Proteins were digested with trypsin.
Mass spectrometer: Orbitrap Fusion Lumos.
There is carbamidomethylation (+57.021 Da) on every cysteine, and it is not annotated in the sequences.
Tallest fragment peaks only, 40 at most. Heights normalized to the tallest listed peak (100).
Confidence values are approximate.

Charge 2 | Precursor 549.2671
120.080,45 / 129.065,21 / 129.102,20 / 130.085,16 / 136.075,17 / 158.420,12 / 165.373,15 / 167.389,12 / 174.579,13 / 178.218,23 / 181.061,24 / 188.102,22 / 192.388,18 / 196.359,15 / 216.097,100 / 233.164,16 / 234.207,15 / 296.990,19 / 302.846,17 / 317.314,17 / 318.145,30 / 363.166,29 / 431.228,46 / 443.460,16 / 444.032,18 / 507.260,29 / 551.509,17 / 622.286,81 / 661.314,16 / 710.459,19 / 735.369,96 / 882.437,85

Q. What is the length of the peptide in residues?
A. 9 residues long.

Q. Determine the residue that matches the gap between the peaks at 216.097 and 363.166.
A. Taking the difference yields 147.069, in agreement with phenylalanine (F), residue mass 147.068.

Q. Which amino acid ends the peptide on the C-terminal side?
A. Lysine, i.e. K.

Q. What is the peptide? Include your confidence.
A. TNFIDCSLK (prob. 99%)

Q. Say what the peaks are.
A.
| m/z | ion |
|---|---|
| 120.080 | imm(F) |
| 129.102 | y1-H2O+ |
| 130.085 | y1-NH3+ |
| 188.102 | a2+ |
| 216.097 | b2+ |
| 363.166 | b3+ |
| 507.260 | y4+ |
| 622.286 | y5+ |
| 735.369 | y6+ |
| 882.437 | y7+ |

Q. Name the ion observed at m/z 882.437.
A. m/z 882.437 represents y7+, namely the last 7 residues (FIDCSLK), charge 1+.